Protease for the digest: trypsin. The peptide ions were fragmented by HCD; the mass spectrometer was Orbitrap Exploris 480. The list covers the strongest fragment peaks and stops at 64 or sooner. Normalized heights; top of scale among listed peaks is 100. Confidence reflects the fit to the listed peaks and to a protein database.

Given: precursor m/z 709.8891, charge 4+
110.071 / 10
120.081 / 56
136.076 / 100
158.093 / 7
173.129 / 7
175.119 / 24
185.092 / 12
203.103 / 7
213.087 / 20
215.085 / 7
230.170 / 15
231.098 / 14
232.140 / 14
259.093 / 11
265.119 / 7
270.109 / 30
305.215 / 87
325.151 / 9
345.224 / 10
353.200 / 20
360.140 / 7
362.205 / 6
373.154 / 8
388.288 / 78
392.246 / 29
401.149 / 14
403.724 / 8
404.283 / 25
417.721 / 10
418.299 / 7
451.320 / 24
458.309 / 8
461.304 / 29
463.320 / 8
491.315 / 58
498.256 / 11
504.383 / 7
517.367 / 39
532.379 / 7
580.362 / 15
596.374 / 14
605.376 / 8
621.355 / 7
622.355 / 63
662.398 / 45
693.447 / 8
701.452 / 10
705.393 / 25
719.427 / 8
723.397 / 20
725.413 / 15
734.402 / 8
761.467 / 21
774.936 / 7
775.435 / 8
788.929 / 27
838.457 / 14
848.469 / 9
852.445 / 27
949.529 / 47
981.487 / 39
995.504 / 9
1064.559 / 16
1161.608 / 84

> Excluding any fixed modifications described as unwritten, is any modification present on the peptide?
Yes, namely a TMTpro tag on the N-terminus and a TMTpro tag on K8.

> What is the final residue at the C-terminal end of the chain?
Arginine (R)

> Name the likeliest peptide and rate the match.
(+304.21)-SVMTEEYK(+304.21)VPDGMVGFIIGR (99%)

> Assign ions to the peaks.
Imm-Y at 136.076 | cleaved tag at 305.215 | y11 at 1161.608 | b3 at 622.355 | b2 at 491.315 | Imm-F at 120.081 | y9 at 949.529 | y6 at 662.398 | b6 at 981.487 | int. PDG at 270.109 | b1 at 392.246 | b5 at 852.445 | b8 2+ at 788.929 | y1 at 175.119 | y7 at 761.467 | int. PD at 213.087 | b4 at 723.397 | y10 at 1064.559 | int. EYK(+304.21) at 725.413 | int. TE at 231.098 | b9 2+ at 838.457 | int. YK(+304.21) at 596.374 | int. PDGM at 401.149 | y2 at 232.140 | int. PD-CO at 185.092 | int. EE at 259.093 | y3 at 345.224 | y4 at 458.309 | y5 at 605.376 | a2 at 463.320 | y1-NH3 at 158.093 | int. K(+304.21)V at 532.379 | int. K(+304.21)V-CO at 504.383 | int. TE-CO at 203.103 | int. TEE at 360.140